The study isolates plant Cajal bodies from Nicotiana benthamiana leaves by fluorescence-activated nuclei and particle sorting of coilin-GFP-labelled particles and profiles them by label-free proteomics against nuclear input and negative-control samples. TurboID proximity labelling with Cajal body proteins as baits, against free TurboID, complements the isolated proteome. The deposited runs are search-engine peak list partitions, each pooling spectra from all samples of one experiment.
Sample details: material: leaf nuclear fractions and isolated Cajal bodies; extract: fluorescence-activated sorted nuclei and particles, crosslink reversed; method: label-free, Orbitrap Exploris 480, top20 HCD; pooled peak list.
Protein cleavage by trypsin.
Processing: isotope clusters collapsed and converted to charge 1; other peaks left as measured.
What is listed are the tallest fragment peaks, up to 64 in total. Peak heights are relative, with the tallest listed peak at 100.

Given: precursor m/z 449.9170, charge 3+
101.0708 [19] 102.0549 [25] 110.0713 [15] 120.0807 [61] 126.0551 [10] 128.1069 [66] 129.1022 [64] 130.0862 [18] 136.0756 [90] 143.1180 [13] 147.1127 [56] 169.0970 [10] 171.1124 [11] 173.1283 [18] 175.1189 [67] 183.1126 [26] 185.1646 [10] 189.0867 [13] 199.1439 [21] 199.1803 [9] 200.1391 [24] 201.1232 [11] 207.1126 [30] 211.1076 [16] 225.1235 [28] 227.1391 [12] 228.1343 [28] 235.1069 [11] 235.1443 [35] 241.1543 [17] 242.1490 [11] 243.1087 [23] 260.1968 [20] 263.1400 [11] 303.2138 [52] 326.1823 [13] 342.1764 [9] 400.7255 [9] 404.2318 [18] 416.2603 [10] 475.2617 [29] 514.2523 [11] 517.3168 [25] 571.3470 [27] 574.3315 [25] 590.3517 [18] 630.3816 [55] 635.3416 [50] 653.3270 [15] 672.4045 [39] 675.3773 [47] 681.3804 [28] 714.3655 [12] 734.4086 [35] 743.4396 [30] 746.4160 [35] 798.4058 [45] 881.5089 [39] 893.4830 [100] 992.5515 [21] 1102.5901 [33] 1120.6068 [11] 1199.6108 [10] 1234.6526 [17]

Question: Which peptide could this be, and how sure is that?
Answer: LNQVFATVGDKR
Probability: 0.99
Alternatives: none found

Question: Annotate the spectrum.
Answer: 101.0708 [imm(Q)], 120.0807 [imm(F)], 175.1189 [y1], 200.1391 [a2], 211.1076 [b2-NH3], 228.1343 [b2], 303.2138 [y2], 342.1764 [internal NQV], 475.2617 [y4], 574.3315 [y5], 675.3773 [y6], 746.4160 [y7], 893.4830 [y8], 992.5515 [y9], 1102.5901 [y10-H2O], 1120.6068 [y10], 1234.6526 [y11]

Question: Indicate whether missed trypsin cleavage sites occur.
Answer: n = 1; after K11.

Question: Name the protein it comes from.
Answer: WD repeat-containing protein 70 (LOC104215818, A0A1U7V7A7, Nicotiana sylvestris), residues 484 to 495 (not unique: other genes encoding it, 1).

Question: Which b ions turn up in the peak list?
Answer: b2.

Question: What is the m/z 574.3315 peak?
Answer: At m/z 574.3315 the ion is y5, which denotes the last 5 residues (VGDKR), charge 1+.